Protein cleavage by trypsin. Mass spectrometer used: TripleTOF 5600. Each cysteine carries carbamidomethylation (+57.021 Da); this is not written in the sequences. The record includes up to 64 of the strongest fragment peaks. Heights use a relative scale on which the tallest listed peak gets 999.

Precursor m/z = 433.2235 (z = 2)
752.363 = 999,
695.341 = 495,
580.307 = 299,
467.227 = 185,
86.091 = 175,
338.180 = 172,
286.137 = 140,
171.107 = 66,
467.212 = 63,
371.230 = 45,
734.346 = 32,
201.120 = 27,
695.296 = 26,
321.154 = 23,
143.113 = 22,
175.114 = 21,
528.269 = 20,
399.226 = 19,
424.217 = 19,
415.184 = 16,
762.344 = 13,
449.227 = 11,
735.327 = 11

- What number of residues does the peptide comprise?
  Residue count: 7.

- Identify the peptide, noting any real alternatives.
  LGDIEYR
How sure: high
Next best: n/a

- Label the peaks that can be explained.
  286.14 is b3+ | 321.15 is y2-NH3+ | 338.18 is y2+ | 371.23 is a4+ | 399.23 is b4+ | 415.18 is internal GDIE | 424.22 is precursor-H2O++ | 467.23 is y3+ | 528.27 is b5+ | 580.31 is y4+ | 695.34 is y5+ | 734.35 is y6-H2O+ | 735.33 is y6-NH3+ | 752.36 is y6+

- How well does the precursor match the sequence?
  Against the calculated m/z of 433.2243, the error is -1.9 ppm.

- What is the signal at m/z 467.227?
  For m/z 467.227, the assignment is y3+: the last 3 residues (EYR), charge 1+.

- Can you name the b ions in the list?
  b3, b4 and b5.

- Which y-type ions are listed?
  y2, y3, y4, y5 and y6.